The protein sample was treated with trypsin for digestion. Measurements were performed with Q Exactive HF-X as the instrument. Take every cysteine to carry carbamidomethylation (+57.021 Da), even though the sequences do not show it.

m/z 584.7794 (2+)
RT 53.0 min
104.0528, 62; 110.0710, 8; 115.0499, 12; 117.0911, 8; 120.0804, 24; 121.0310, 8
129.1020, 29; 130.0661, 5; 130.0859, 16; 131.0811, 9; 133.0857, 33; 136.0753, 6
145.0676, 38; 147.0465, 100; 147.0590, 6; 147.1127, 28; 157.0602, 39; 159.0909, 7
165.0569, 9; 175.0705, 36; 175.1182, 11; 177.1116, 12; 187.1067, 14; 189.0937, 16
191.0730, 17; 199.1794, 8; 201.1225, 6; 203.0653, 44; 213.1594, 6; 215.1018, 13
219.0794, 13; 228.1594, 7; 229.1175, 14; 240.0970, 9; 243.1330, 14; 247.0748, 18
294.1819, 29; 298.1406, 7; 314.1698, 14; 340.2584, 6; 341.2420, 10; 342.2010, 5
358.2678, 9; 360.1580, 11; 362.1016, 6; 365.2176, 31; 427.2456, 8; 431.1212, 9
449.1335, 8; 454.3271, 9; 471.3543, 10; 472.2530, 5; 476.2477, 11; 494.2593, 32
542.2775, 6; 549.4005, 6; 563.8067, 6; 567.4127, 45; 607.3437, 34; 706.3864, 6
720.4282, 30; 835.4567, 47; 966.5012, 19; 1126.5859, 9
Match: SDMDLLEAFK (99%)
Calculated monoisotopic mass: 1167.5482 Da; Precursor mass error: -3.4 ppm; Cleavages seen: 8 of 9; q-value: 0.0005; Precursor neutral mass: 1167.544 Da; Order not shown by the fragments: S1-D2
Annotated peaks:
104.0528, 62 "immonium M"; 110.0710, 8 "?"; 115.0499, 12 "?"; 117.0911, 8 "?"; 120.0804, 24 "immonium F"; 121.0310, 8 "?"
129.1020, 29 "y1-H2O"; 130.0661, 5 "?"; 130.0859, 16 "y1-NH3"; 131.0811, 9 "?"; 133.0857, 33 "?"; 136.0753, 6 "?"
145.0676, 38 "?"; 147.0465, 100 "?"; 147.0590, 6 "?"; 147.1127, 28 "y1"; 157.0602, 39 "?"; 159.0909, 7 "?"
165.0569, 9 "?"; 175.0705, 36 "a2"; 175.1182, 11 "?"; 177.1116, 12 "?"; 187.1067, 14 "?"; 189.0937, 16 "?"
191.0730, 17 "?"; 199.1794, 8 "?"; 201.1225, 6 "DL-CO internal"; 203.0653, 44 "b2"; 213.1594, 6 "?"; 215.1018, 13 "?"
219.0794, 13 "DM-CO internal"; 228.1594, 7 "?"; 229.1175, 14 "DL internal"; 240.0970, 9 "?"; 243.1330, 14 "LE internal"; 247.0748, 18 "DM internal"
294.1819, 29 "y2"; 298.1406, 7 "?"; 314.1698, 14 "LEA internal"; 340.2584, 6 "?"; 341.2420, 10 "?"; 342.2010, 5 "DLL internal"
358.2678, 9 "?"; 360.1580, 11 "MDL internal"; 362.1016, 6 "DMD internal"; 365.2176, 31 "y3"; 427.2456, 8 "?"; 431.1212, 9 "b4-H2O"
449.1335, 8 "b4"; 454.3271, 9 "?"; 471.3543, 10 "?"; 472.2530, 5 "?"; 476.2477, 11 "y4-H2O"; 494.2593, 32 "y4"
542.2775, 6 "?"; 549.4005, 6 "?"; 563.8067, 6 "?"; 567.4127, 45 "?"; 607.3437, 34 "y5"; 706.3864, 6 "?"
720.4282, 30 "y6"; 835.4567, 47 "y7"; 966.5012, 19 "y8"; 1126.5859, 9 "?"